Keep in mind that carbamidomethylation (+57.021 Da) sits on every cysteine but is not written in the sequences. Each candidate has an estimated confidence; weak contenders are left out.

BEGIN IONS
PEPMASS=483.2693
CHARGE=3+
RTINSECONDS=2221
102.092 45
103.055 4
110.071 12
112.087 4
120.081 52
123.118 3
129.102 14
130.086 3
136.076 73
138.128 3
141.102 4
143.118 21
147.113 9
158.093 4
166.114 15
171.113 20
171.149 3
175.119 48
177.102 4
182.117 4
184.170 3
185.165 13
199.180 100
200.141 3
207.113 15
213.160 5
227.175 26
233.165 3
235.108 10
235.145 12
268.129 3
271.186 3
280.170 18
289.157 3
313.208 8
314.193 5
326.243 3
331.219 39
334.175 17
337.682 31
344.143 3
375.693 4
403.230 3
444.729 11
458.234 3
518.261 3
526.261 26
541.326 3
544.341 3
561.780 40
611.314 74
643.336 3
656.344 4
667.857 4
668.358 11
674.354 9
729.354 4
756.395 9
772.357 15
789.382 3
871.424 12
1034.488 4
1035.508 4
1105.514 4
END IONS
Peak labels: 175.119 y1 +R, 331.219 y2 +R, 166.114 y2²⁺, 280.170 y4²⁺ +LD, 674.354 y5 +D, 337.682 y5²⁺, 789.382 y6 +D, 444.729 y7²⁺ +V, 526.261 y8²⁺ +Y, 561.780 y9²⁺ +A, 611.314 y10²⁺ +V, 667.857 y11²⁺ +I, 227.175 b2 +LI, 326.243 b3 +V, 158.093 y1-NH3, 313.208 y2-H2O, 314.193 y2-NH3, 541.326 y4-H2O, 656.344 y5-H2O, 772.357 y6-NH3, 871.424 y7-NH3, 1034.488 y8-NH3, 1105.514 y9-NH3, 199.180 a2, 143.118 internal-VA-CO, 171.113 internal-VA, 185.165 internal-IV-CO, 207.113 internal-AY-CO, 213.160 internal-IV, 235.108 internal-AY, 334.175 internal-VAY, 344.143 internal-DDL, 112.087 imm R-NH3, 136.076 imm Y
ID: LIVAYVDDLDRR
Certainty: 0.99
PTMs: none | Formula: C64H106N18O20 | Precursor mass error: +2.1 ppm | Intensity explained: 74% | Backbone bonds with an ion: 10 of 11 | Protein's organism: Homo sapiens

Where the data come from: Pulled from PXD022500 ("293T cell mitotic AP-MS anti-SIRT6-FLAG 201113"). Species: Homo sapiens. Sample conditions: strain: HEK293T; material: cells; treatment: paclitaxel (mitotic arrest); time: mitosis; medium: DMEM with 10% fetal bovine serum; extract: anti-FLAG immunoprecipitation, in-gel digest. The proteins had been digested by trypsin. Mass spectrometer: Q Exactive HF. Fragmentation method: HCD.